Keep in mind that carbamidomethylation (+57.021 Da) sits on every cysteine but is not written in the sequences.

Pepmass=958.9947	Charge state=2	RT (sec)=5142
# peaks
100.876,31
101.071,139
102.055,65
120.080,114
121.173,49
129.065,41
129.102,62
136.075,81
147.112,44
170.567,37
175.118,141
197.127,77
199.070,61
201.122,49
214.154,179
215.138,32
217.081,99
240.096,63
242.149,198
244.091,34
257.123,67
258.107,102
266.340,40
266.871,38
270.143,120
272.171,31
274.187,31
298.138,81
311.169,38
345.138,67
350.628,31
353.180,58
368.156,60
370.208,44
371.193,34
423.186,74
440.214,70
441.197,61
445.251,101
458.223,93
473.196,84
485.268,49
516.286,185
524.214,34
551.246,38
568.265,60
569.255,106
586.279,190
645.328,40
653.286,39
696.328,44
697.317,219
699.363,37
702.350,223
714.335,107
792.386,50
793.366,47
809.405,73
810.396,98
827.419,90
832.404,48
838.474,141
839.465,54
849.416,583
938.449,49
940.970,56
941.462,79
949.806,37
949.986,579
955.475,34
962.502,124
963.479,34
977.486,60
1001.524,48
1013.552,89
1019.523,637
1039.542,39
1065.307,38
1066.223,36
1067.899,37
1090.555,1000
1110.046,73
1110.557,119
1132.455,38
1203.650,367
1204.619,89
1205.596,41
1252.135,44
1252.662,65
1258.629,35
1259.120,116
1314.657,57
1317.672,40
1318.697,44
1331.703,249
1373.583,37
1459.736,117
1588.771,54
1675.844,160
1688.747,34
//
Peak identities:
* 175.118 = y1 +R
* 274.187 = y2 +V
* 445.251 = y4 +GN
* 516.286 = y5 +A
* 645.328 = y6 +E
* 702.350 = y7 +G
* 849.416 = y8 +F
* 962.502 = y9 +I
* 1019.523 = y10 +G
* 1090.555 = y11 +A
* 1203.650 = y12 +I
* 1331.703 = y13 +Q
* 1675.844 = y16 +SEQ
* 242.149 = b2 +QL
* 458.223 = b4 +SE
* 586.279 = b5 +Q
* 714.335 = b6 +Q
* 827.419 = b7 +I
* 955.475 = b9 +AG
* 311.169 = b3-18
* 440.214 = b4-18
* 441.197 = b4-17
* 568.265 = b5-18
* 569.255 = b5-17
* 696.328 = b6-18
* 697.317 = b6-17
* 809.405 = b7-18
* 810.396 = b7-17
* 938.449 = b9-17
* 101.071 = a1
* 214.154 = a2
* 949.986 = parent-18(2+)
* 129.065 = int(AG)
* 199.070 = int(SE-18)
* 201.122 = int(LS)
* 217.081 = int(SE)
* 240.096 = int(EQ-18)
* 257.123 = int(QQ)
* 258.107 = int(EQ)
* 345.138 = int(SEQ)
* 370.208 = int(QQI)
* 473.196 = int(SEQQ)
* 102.055 = immonium E
* 120.080 = immonium F
Call: QLSEQQIAGIFGEAGNVR
ID confidence: firm, 99%
Other possibilities: none found
Modifications: none
Formula: C82H133N25O28
Monoisotopic mass: 1915.9752 Da
Backbone bonds with an ion: 14 of 17
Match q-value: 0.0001
Source protein: RRM domain-containing protein (AXG93_961s1360, A0A176VRX0)
Observed mass: 1915.975 Da
Residues the ladder does not order: Q1-L2, S3-E4, G15-N16

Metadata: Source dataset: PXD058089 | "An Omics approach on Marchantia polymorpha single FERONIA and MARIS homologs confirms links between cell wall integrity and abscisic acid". Sample origin: Marchantia polymorpha. Experimental condition: run type: fraction series; material: thallus with rhizoids; pooled conditions: Tak-1, Tak-2, Mpfer-1, Mpmri-1; extract: strong cation exchange fractionation; fraction: SCX fraction 6. Peptides were generated by digestion with trypsin. The measurements used Q Exactive Plus as the mass spectrometer and HCD for fragmentation.